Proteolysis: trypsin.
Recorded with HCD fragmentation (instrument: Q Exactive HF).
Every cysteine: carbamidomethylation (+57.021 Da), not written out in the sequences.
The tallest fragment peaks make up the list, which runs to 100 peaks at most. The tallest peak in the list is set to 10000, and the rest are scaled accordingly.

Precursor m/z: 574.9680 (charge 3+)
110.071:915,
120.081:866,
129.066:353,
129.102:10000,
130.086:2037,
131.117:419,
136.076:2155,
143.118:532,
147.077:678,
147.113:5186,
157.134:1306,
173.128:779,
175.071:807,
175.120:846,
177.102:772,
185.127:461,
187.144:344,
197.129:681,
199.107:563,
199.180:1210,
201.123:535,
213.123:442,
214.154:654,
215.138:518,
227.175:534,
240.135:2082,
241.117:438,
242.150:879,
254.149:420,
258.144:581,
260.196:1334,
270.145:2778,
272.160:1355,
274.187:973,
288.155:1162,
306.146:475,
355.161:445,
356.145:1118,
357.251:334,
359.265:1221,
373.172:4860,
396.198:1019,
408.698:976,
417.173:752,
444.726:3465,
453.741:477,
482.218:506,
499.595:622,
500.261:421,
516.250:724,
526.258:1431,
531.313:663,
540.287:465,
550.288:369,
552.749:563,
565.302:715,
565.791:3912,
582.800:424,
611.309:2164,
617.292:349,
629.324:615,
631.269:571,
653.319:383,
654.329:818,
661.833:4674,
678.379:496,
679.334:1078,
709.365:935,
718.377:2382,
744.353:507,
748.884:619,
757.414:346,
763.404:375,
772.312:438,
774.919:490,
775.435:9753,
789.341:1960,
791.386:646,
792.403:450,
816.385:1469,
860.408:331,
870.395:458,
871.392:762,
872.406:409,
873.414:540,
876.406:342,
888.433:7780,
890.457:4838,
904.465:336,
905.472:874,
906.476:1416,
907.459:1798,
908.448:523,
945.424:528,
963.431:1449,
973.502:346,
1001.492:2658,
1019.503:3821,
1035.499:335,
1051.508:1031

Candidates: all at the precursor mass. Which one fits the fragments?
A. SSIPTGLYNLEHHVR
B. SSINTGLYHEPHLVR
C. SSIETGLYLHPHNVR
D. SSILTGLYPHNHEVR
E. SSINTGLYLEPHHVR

D
The counts of b and y ions that match are 7 for A, 6 for B, 6 for C, 17 for D and 6 for E.

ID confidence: very high
Assigned peaks:
175.120 → y(1)
274.187 → y(2)
540.287 → y(4)
654.329 → y(5)
791.386 → y(6)
396.198 → y(6) 2+
888.433 → y(7)
444.726 → y(7) 2+
1051.508 → y(8)
526.258 → y(8) 2+
582.800 → y(9) 2+
611.309 → y(10) 2+
661.833 → y(11) 2+
718.377 → y(12) 2+
774.919 → y(13) 2+
175.071 → b(2)
288.155 → b(3)
653.319 → y(11)-NH3 2+
709.365 → y(12)-H2O 2+
270.145 → b(3)-H2O
147.077 → a(2)
254.149 → internal LTG-H2O
272.160 → internal LTG
110.071 → imm(H)
136.076 → imm(Y)
Probably co-isolated: KEDPFGDVIK (2+), giving y(1) 147.113, b(2) 258.144, y(2) 260.196, y(3) 359.265, b(3) 373.172, y(5) 531.313, b(5) 617.292, y(6) 678.379, y(7) 775.435, b(7) 789.341, y(8) 890.457, b(9) 1001.492, y(9) 1019.503